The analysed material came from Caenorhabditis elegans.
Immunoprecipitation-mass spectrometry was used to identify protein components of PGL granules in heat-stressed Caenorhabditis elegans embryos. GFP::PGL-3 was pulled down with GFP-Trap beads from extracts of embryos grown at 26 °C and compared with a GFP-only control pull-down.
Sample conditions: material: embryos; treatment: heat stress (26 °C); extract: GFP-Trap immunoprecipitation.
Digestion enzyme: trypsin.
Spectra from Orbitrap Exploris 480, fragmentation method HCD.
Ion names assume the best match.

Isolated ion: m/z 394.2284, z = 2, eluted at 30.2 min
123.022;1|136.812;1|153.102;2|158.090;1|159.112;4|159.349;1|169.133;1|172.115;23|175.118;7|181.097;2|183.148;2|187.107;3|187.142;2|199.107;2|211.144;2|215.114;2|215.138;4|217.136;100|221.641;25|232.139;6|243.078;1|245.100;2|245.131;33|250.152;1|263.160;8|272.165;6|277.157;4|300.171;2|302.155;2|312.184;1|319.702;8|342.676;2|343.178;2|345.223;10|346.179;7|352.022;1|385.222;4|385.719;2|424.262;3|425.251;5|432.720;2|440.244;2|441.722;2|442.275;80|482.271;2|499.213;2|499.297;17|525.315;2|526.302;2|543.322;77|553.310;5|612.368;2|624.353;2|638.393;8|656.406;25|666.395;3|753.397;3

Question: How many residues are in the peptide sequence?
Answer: The peptide is 7 residues long.

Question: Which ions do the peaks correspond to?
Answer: y1 (175.118), y2 (232.139), y3 (345.223), y4 (442.275), y4++ (221.641), y5 (543.322), y5++ (272.165), y6 (656.406), b2 (245.131), b3 (346.179), y1-NH3 (158.090), y2-NH3 (215.114), y4-H2O (424.262), y4-NH3 (425.251), y5-H2O (525.315), y5-H2O++ (263.160), y6-H2O (638.393), y6-H2O++ (319.702), a2 (217.136), prec-H2O++ (385.222), internal-TP-H2O (181.097), internal-PL-CO (183.148), internal-LT-CO (187.142), internal-TP (199.107), internal-PL (211.144), internal-LT (215.138)

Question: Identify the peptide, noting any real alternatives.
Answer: MLTPLGR - very high, 99%